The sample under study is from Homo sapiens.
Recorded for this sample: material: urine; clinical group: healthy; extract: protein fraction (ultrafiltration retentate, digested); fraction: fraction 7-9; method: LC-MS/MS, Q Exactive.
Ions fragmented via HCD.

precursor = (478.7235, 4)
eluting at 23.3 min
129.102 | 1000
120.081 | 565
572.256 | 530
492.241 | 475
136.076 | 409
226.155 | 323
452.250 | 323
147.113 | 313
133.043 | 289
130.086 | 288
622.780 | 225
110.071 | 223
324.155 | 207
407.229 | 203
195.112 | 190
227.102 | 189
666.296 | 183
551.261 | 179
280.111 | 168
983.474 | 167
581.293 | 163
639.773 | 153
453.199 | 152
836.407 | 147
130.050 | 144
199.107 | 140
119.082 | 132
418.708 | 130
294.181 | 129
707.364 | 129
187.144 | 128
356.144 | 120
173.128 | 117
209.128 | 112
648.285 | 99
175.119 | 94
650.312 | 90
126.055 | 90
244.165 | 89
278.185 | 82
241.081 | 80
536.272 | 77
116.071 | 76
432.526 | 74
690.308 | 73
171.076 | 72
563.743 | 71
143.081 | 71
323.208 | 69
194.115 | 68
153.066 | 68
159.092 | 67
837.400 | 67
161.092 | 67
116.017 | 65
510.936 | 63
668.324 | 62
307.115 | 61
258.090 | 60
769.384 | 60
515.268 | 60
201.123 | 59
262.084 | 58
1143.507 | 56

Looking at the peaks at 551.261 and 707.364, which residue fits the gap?
Spacing 156.103 -> arginine (R), residue mass 156.101.

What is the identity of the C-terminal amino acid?
Lysine (K)

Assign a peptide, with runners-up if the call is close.
1) KPPEESTC[Carbamidomethyl]FERPC[Carbamidomethyl]FK [firm, 99%]

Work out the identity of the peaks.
{"imm F": 120.081, "y1-18": 129.102, "y1-17": 130.086, "imm C(cam)": 133.043, "y1": 147.113, "int(PP)": 195.112, "int(PE-28)": 199.107, "b2-17": 209.128, "b2": 226.155, "int(PE)": 227.102, "int(PC[Carbamidomethyl])": 258.090, "int(TC[Carbamidomethyl])": 262.084, "y2": 294.181, "b3": 323.208, "int(PPE)": 324.155, "int(PEE)": 356.144, "y6^2+": 418.708, "b4": 452.250, "int(PPEE)": 453.199, "y7^2+": 492.241, "y4": 551.261, "y8-17^2+": 563.743, "y8^2+": 572.256, "b5": 581.293, "y9^2+": 622.780, "b6-18": 650.312, "y10^2+": 666.296, "b6": 668.324, "y5": 707.364, "y6": 836.407, "y7": 983.474, "y8": 1143.507}